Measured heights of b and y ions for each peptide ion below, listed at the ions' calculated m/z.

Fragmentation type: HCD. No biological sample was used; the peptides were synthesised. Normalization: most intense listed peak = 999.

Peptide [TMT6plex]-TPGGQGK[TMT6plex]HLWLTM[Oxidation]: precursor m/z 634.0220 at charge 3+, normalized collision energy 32
166.053,261 = y1
267.101,550 = y2
331.218,217 = b1
380.185,145 = y3
542.314,58 = b4
542.829,319 = b7++
566.264,159 = y4
611.359,840 = b8++
667.901,999 = b9++
670.372,43 = b5
760.941,449 = b10++
785.424,101 = y12++
817.483,319 = b11++
868.006,72 = b12++

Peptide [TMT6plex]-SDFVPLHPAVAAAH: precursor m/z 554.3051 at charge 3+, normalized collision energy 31
156.077,999 = y1
227.114,220 = y2
298.151,120 = y3
317.202,10 = b1
318.677,320 = y7++
369.188,130 = y4
387.206,230 = y8++
432.229,150 = b2
468.257,100 = y5
492.275,90 = y10++
513.284,300 = b7++
539.294,90 = y6
561.811,30 = b8++
579.298,210 = b3
597.329,110 = b9++
636.346,579 = y7
646.864,100 = b10++
678.366,519 = b4
682.382,130 = b11++
717.901,140 = b12++
753.419,80 = b13++
773.405,40 = y8
775.419,70 = b5
888.503,490 = b6
983.542,20 = y10
1025.562,70 = b7

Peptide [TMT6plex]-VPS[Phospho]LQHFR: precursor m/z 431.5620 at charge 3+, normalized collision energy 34
175.119,250 = y1
230.127,320 = y3++
294.156,10 = y4++
322.187,470 = y2
329.239,999 = b1
426.291,20 = b2
459.246,799 = y3
587.305,280 = y4

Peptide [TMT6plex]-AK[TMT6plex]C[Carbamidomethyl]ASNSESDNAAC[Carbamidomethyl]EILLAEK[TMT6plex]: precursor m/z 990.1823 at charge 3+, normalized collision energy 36
301.207,30 = b1
376.276,340 = y1
409.752,30 = b3++
445.270,40 = b4++
488.786,50 = b5++
505.318,370 = y2
545.808,180 = b6++
576.355,839 = y3
589.324,130 = b7++
653.845,360 = b8++
658.465,60 = b2
689.440,779 = y4
697.361,130 = b9++
754.874,939 = b10++
802.524,789 = y5
811.896,999 = b11++
818.496,50 = b3
847.414,869 = b12++
882.933,519 = b13++
889.533,80 = b4
915.608,310 = y6
939.969,40 = y15++
962.948,300 = b14++
976.565,50 = b5
1027.470,659 = b15++
1044.650,200 = y7
1076.026,30 = y18++
1084.012,170 = b16++
1090.608,80 = b6
1140.554,80 = b17++
1177.640,50 = b7
1204.681,290 = y8
1275.718,200 = y9
1306.683,110 = b8
1346.755,40 = y10
1393.715,30 = b9
1460.798,40 = y11
1508.742,110 = b10
1622.784,70 = b11
1693.822,50 = b12
1764.859,30 = b13

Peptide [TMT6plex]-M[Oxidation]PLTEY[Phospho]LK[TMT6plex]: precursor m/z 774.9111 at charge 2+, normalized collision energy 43
376.276,999 = y1
377.206,509 = b1
474.258,20 = b2
481.743,20 = y5++
489.360,340 = y2
586.812,20 = y7++
587.342,30 = b3
732.389,180 = y3
817.433,20 = b5
861.432,60 = y4
962.480,160 = y5
1075.564,50 = y6
1172.617,180 = y7

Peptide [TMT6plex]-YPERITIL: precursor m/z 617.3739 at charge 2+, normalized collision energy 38
132.102,80 = y1
245.186,120 = y2
388.219,490 = b4++
393.234,999 = b1
444.761,60 = b5++
490.286,30 = b2
495.285,390 = b6++
551.827,220 = b7++
615.419,240 = y5
619.329,320 = b3
744.461,30 = y6
841.514,999 = y7
989.562,40 = b6

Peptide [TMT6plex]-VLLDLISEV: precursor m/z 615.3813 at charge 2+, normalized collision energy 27
118.086,20 = y1
247.129,60 = y2
329.239,20 = b1
334.161,200 = y3
442.323,30 = b2
447.245,20 = y4
555.407,60 = b3
670.434,400 = b4
783.518,999 = b5
896.602,619 = b6
983.634,210 = b7
1112.676,40 = b8

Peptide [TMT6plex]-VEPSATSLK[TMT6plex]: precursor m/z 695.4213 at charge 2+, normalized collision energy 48
329.239,999 = b1
376.276,769 = y1
458.281,669 = b2
489.360,190 = y2
555.334,80 = b3
576.392,190 = y3
642.366,130 = b4
677.440,80 = y4
713.403,80 = b5
748.477,40 = y5
814.451,40 = b6
901.483,40 = b7
932.561,80 = y7

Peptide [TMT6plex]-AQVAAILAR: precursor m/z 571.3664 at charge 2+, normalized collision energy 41
175.119,719 = y1
246.156,90 = y2
301.207,270 = b1
359.240,80 = y3
429.266,380 = b2
472.324,50 = y4
528.334,330 = b3
543.361,60 = y5
599.371,559 = b4
614.398,130 = y6
670.409,999 = b5
713.467,110 = y7
783.493,340 = b6
841.525,130 = y8
896.577,60 = b7

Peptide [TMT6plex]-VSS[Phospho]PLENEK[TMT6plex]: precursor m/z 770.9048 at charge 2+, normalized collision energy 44
329.239,999 = b1
376.276,669 = y1
416.271,400 = b2
505.318,270 = y2
583.269,40 = b3
619.361,340 = y3
748.404,200 = y4
861.488,40 = y5
922.448,30 = b6
958.541,220 = y6

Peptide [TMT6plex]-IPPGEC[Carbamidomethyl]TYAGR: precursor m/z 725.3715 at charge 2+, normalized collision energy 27
175.119,20 = y1
343.254,999 = b1
440.307,20 = b2
505.722,60 = y9++
554.248,659 = y10++
723.424,20 = b5
727.319,30 = y6
913.383,20 = y8
1010.436,40 = y9
1107.489,589 = y10

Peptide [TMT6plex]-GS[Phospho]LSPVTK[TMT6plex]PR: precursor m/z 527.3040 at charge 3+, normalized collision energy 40
175.119,490 = y1
272.172,440 = y2
287.192,190 = b1
315.218,90 = y3++
365.742,150 = y4++
415.276,60 = y5++
454.190,90 = b2
463.803,999 = y6++
507.319,380 = y7++
563.861,260 = y8++
629.430,40 = y3
654.306,70 = b4
703.396,40 = b9++
730.477,200 = y4
829.546,50 = y5
926.598,240 = y6
1013.630,90 = y7

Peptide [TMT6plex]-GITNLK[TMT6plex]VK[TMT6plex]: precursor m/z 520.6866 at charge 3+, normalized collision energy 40
287.192,330 = b1
376.276,999 = y1
400.276,290 = b2
416.805,80 = y3++
473.347,120 = y4++
475.344,440 = y2
501.323,150 = b3
530.368,120 = y5++
543.358,380 = b6++
580.892,260 = y6++
592.892,100 = b7++
615.366,320 = b4
637.434,70 = y7++
728.450,240 = b5
832.602,100 = y3
945.686,40 = y4
1059.729,30 = y5
1160.777,30 = y6